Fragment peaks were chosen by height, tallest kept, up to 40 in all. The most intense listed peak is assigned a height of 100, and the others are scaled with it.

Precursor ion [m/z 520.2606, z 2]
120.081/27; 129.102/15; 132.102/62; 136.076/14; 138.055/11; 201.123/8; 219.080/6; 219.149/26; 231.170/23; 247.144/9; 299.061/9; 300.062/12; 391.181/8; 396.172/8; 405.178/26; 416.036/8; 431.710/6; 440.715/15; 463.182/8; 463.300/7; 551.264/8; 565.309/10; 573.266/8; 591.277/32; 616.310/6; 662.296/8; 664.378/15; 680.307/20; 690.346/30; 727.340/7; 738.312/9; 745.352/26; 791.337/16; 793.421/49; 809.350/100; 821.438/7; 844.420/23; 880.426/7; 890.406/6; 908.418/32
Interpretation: AM(+15.99)KGFEEVI (99%)
Elemental formula: C46H74N10O15S | Theoretical neutral mass: 1038.5056 Da | Explained intensity: 58% | Bond coverage: 5 of 8 | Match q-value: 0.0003 | Protein match: Mitochondrial import receptor subunit TOM70 (TOMM70, O94826) | Observed mass: 1038.507 Da
Fragment matches:
y1: 132.102
y2: 231.170
y7: 821.438
b2: 219.080
b5: 551.264
b6: 680.307
b7: 809.350
b7^2: 405.178
b8: 908.418
b6-64: 616.310
b6-18: 662.296
b7-64: 745.352
b7-18: 791.337
b7-18^2: 396.172
b8-64: 844.420
b8-18: 890.406
a8: 880.426
internal-GFEE: 463.182
immonium F: 120.081

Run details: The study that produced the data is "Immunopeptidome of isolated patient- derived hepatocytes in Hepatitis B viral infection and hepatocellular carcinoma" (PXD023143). The specimen is from Homo sapiens. The sample: extract: HLA-I bound peptides (immunoprecipitation). Note that the peptides were measured with no protease digestion. Tandem mass spectra were obtained on Orbitrap Fusion Lumos by means of HCD fragmentation.